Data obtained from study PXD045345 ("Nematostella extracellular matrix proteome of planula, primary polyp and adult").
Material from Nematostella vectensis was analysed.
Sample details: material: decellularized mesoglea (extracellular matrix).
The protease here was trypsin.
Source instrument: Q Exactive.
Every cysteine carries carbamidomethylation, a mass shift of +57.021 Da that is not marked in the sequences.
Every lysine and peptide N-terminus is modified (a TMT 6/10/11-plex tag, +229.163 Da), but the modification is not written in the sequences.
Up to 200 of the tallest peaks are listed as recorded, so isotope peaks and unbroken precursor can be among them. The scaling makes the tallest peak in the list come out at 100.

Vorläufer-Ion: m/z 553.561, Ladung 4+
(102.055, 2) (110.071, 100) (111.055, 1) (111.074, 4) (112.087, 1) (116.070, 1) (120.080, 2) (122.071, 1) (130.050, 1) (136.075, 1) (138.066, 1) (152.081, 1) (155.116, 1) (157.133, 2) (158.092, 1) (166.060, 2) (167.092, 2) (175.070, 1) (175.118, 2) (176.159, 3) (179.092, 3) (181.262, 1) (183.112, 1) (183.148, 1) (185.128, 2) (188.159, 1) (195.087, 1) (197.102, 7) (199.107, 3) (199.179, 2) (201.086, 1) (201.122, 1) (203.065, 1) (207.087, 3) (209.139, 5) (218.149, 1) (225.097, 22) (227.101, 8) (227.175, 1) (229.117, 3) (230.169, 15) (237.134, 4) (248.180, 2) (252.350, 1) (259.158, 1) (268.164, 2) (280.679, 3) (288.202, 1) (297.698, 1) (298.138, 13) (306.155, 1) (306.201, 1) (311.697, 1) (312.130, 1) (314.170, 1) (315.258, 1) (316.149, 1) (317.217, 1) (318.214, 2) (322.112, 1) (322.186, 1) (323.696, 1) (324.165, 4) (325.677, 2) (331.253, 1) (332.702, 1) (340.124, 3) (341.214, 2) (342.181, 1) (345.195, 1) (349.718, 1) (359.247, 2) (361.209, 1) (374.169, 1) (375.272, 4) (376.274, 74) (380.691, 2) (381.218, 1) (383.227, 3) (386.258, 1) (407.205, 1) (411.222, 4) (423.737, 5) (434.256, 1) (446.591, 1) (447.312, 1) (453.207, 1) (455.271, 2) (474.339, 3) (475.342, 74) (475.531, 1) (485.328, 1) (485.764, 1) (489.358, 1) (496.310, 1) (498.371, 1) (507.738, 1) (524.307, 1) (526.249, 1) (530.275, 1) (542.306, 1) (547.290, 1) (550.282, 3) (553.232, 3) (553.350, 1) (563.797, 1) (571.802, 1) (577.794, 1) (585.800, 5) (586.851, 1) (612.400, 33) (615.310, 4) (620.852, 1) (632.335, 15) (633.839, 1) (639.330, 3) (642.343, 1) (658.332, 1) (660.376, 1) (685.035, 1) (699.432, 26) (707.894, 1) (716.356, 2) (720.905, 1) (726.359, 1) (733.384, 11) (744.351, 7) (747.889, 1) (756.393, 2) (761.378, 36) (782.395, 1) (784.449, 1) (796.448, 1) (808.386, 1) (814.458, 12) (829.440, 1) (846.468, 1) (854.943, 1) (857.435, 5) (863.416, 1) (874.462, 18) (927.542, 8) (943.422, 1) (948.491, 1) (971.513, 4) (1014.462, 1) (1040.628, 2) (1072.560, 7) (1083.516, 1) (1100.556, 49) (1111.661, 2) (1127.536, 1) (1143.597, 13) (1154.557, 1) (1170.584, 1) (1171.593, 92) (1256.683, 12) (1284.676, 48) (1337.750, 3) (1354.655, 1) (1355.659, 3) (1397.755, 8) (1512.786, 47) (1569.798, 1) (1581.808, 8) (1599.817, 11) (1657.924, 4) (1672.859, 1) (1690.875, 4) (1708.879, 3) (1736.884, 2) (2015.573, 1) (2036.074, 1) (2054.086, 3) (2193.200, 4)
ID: MRDEIPEAIIDSHVK, probability 0.99
Modifications: only the fixed ones | Chemical formula: C91[13C]8H165N23[15N]2O29S | Calculated monoisotopic mass: 2210.2135 Da | Share of listed intensity explained: 87% | Bond coverage: 14 of 14 | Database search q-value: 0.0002 | Protein match: SWI/SNF complex subunit SMARCC2 (NEMVEDRAFT_v1g30373, A7RGR1) | Neutral mass: 2210.215 Da | Order not fixed by the main ion series: none
What each peak is: 376.274: y1 | 475.342: y2 | 612.400: y3 | 699.432: y4 | 814.458: y5 | 927.542: y6 | 1040.628: y7 | 1111.661: y8 | 620.852: y9++ | 1337.750: y10 | 446.591: y10+++ | 361.209: b1 | 259.158: b2++ | 632.335: b3 | 761.378: b4 | 874.462: b5 | 971.513: b6 | 1100.556: b7 | 1171.593: b8 | 1284.676: b9 | 1397.755: b10 | 1512.786: b11 | 1599.817: b12 | 1736.884: b13 | 359.247: y1-NH3 | 341.214: y4-H2O++ | 796.448: y5-H2O | 455.271: y6-H2O++ | 660.376: y10-H2O++ | 615.310: b3-NH3 | 744.351: b4-NH3 | 857.435: b5-NH3 | 1154.557: b8-NH3 | 633.839: b9-H2O++ | 747.889: b11-H2O++ | 1581.808: b12-H2O | 733.384: a4 | 846.468: a5 | 1072.560: a7 | 1143.597: a8 | 1256.683: a9 | 1708.879: a13 | 157.133: internal AI-CO | 175.070: internal DS-CO | 185.128: internal AI | 197.102: internal SH-CO | 199.107: internal PE-CO | 199.179: internal II-CO | 201.086: internal EA | 201.122: internal ID-CO | 203.065: internal DS | 207.087: internal SH-H2O | 209.139: internal HV-CO | 225.097: internal SH | 227.101: internal PE | 227.175: internal II | 229.117: internal ID | 237.134: internal HV | 298.138: internal PEA | 306.155: internal SHV-H2O | 314.170: internal EAI | 316.149: internal IDS | 322.112: internal DSH-H2O | 324.165: internal SHV | 340.124: internal DSH | 411.222: internal IPEA | 453.207: internal IDSH | 524.307: internal PEAII | 639.330: internal PEAIID | 102.055: immonium E | 110.071: immonium H | 112.087: immonium R-NH3 | 230.169: tag ion | 111.074: immonium H M+1